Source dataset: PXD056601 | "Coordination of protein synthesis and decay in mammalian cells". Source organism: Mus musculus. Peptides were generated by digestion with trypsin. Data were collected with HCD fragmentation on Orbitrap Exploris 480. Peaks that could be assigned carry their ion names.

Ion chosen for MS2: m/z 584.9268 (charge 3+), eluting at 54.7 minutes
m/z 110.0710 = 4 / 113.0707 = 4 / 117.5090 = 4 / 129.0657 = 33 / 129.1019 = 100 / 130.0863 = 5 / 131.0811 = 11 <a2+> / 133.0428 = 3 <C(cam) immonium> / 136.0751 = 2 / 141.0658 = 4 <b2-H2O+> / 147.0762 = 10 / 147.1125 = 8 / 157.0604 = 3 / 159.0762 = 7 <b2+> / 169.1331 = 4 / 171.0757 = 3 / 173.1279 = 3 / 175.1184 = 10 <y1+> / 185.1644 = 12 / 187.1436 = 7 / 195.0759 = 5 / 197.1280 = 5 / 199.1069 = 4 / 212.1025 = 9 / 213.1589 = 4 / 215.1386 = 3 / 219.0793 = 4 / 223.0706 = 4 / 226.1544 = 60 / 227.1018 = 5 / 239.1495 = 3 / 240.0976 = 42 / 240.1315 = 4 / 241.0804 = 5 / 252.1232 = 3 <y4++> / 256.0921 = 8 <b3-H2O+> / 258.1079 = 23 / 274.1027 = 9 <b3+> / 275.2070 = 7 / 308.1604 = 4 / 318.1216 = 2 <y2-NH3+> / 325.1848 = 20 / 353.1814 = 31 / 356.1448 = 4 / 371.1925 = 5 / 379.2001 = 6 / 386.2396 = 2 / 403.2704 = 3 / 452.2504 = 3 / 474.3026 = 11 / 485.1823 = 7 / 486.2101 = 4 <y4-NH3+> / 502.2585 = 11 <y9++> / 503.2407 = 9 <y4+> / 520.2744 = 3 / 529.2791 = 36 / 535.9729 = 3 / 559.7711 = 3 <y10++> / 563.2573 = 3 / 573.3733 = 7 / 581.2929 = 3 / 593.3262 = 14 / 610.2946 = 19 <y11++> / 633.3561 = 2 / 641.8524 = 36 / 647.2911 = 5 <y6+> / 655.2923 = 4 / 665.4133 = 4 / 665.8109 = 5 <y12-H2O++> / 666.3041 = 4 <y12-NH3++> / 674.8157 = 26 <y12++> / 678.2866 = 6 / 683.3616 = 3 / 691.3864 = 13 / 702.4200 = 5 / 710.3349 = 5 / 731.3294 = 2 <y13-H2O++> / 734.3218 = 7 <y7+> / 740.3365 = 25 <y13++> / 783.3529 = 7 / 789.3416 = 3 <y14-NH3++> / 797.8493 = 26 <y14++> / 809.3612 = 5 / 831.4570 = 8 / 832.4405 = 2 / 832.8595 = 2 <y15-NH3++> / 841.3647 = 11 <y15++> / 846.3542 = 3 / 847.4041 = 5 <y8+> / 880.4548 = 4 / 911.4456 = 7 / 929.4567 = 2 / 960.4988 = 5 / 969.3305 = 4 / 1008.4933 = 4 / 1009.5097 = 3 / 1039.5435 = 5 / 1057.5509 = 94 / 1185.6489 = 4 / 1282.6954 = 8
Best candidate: ASDMETDRLSGSPAC[Carbamidomethyl]R
Match confidence: 99%
Alternative assignments: nothing close
PTMs: carbamidomethylation on C15 | Calculated mass: 1751.7567 Da | Error: +1.1 ppm | Bond coverage: 12 of 15 | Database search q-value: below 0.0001 | Protein: Cordon-bleu protein-like 1 (Cobll1, Q3UMF0) | Residues: 636-651 | Protein's organism: Mus musculus | Neutral mass: 1751.759 Da
Likely also present: EQIVPKPEEEVAQKK, 3+, precursor 584.65. Ions: y1+ 147.1125, b2+ 258.1079, y2+ 275.2070, b3+ 371.1925, y4+ 474.3026, y5+ 573.3733, y7+ 831.4570, y8+ 960.4988, y9+ 1057.5509, y10+ 1185.6489, y11+ 1282.6954